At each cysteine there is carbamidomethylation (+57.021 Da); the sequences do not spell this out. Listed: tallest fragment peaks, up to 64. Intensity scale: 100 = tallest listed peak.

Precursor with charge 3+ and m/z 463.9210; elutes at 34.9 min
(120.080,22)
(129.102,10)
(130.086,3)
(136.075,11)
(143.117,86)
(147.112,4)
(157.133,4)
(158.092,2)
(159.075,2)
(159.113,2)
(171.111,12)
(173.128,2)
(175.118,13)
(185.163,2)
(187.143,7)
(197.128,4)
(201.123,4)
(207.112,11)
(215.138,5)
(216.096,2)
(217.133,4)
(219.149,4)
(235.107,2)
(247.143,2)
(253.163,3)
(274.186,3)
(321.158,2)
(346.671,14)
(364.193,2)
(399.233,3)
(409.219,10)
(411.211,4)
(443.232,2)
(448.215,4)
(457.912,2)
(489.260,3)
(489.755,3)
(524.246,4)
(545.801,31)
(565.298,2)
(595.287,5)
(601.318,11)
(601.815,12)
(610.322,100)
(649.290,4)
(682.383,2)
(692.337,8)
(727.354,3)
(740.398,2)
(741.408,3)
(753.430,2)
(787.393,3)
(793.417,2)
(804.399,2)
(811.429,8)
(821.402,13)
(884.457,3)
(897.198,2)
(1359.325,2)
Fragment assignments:
mz,ion
175.118,y1+
409.219,y3+
524.246,y4+
821.402,y7+
411.211,y7++
489.260,y8++
545.801,y9++
610.322,y10++
171.111,b2+
753.430,b7+
158.092,y1-NH3+
321.158,y2-NH3+
804.399,y7-NH3+
601.318,y10-H2O++
601.815,y10-NH3++
143.117,a2+
457.912,precursor-H2O+++
173.128,internal SI-CO
201.123,internal SI
207.112,internal AY-CO
235.107,internal AY
399.233,internal EIR
136.075,imm. Y
Plausible peptides:
1. GIEIRPSIDAYR, probability 99%
PTMs: none
Elemental formula: C61H100N18O19
Precursor mass error: -0.0 ppm
Backbone bonds with an ion: 8 of 11
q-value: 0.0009
Taxon: Caenorhabditis elegans
Measured neutral mass: 1388.741 Da
Order not shown by the fragments: G1-I2, P6-S7, A10-Y11

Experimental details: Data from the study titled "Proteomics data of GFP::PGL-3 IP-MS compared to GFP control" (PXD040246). The biological material was derived from Caenorhabditis elegans. The sample was digested using trypsin. The instrument was Orbitrap Exploris 480, and the fragmentation method was HCD.